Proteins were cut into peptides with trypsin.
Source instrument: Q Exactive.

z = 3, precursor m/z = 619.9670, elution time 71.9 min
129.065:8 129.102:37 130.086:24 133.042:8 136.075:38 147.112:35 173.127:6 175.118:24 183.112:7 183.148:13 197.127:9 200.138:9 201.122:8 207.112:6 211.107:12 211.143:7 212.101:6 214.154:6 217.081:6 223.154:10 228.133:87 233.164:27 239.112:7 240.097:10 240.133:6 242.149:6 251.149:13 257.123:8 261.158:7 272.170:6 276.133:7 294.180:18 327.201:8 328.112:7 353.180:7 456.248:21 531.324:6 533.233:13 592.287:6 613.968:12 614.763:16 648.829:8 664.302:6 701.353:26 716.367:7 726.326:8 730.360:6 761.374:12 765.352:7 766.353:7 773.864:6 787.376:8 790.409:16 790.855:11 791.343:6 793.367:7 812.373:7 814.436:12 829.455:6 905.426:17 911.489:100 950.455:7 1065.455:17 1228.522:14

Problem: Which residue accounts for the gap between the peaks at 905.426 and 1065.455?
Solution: Gap of 160.029 observed, consistent with residue mass 160.031 for cysteine (C) with carbamidomethylation.

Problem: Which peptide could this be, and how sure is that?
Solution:
* LFQQIYC(cam)DGSDEVKR | firm

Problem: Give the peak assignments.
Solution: y1 175.118, y4 531.324, y7 790.409, y8 905.426, y9 1065.455, y9^2+ 533.233, y10 1228.522, y10^2+ 614.763, b2 261.158, y12-H2O^2+ 726.326, y13-NH3^2+ 790.855, a2 233.164, immonium C(cam) 133.042, immonium Y 136.075
Probable second peptide in the scan: LNVPLSEVNPR (2+, m/z 619.35): b2 228.133, y2 272.170, b3 327.201, y6 701.353, y7 814.436, y8 911.489